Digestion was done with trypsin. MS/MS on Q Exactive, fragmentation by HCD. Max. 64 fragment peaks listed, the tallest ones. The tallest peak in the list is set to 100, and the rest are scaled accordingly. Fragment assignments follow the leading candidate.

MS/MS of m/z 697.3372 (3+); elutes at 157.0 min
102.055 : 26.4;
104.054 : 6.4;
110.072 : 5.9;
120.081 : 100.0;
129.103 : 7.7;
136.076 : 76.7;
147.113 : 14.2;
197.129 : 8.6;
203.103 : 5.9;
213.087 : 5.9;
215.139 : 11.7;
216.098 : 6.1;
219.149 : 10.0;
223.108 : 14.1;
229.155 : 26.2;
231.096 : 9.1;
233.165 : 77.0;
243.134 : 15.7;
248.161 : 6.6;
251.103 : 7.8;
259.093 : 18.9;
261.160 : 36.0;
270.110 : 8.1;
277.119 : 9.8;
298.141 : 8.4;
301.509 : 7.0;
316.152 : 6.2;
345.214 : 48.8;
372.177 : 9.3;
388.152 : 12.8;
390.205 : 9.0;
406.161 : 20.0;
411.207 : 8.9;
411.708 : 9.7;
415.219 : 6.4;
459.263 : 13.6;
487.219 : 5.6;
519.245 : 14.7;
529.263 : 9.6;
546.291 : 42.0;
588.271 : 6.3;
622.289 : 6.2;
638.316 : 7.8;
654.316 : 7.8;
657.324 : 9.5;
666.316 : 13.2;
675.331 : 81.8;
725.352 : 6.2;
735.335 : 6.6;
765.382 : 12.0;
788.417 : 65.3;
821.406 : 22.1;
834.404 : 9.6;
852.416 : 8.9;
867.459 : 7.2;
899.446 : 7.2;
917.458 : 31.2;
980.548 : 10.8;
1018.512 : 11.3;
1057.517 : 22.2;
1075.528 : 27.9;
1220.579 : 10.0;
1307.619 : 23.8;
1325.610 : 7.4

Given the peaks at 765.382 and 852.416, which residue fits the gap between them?
The gap equals 87.034 and corresponds to serine (S), which has a residue mass of 87.032.

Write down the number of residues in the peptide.
Residues: 18.

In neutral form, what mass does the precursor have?
M = (m/z − 1.00728) × 3 = 2088.990 Da.

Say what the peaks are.
147.113 y1 | 248.161 y2 | 345.214 y3 | 546.291 y5 | 675.331 y6 | 788.417 y7 | 917.458 y8 | 1018.512 y9 | 1075.528 y10 | 261.160 b2 | 390.205 b3 | 519.245 b4 | 666.316 b5 | 765.382 b6 | 852.416 b7 | 129.103 y1-H2O | 529.263 y5-NH3 | 657.324 y6-H2O | 899.446 y8-H2O | 1057.517 y10-H2O | 1220.579 y11-H2O | 1307.619 y12-H2O | 654.316 y12-H2O 2+ | 834.404 b7-H2O | 233.165 a2 | 638.316 a5 | 203.103 TE-CO internal | 213.087 TE-H2O internal | 215.139 LE-CO internal | 223.108 SY-CO internal | 231.096 TE internal | 243.134 LE internal | 251.103 SY internal | 259.093 EE internal | 277.119 EF internal | 372.177 LEE internal | 388.152 EEF-H2O internal | 406.161 EEF internal | 102.055 imm E | 120.081 imm F | 136.076 imm Y

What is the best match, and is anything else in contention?
FLEEFVSYGTEIESNPTK, very strong, 99%

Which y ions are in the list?
y1, y2, y3, y5, y6, y7, y8, y9 and y10.

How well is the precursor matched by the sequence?
The m/z calculates to 697.3370, so the error is +0.3 ppm.